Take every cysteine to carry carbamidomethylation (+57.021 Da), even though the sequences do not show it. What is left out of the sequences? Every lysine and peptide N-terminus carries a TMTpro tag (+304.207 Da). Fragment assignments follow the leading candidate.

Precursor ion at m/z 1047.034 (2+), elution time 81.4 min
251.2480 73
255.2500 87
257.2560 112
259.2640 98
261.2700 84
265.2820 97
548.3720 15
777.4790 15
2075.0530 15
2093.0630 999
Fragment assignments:
y2 548.3720
y5 777.4790
precursor 2093.0630
Peptide: CECQTYGIAASPK (possible, 60%)

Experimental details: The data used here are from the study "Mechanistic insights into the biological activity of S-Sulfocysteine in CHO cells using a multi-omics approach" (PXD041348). Origin (species): Cricetulus griseus. The proteins had been digested by trypsin. Analysis was carried out on timsTOF Pro.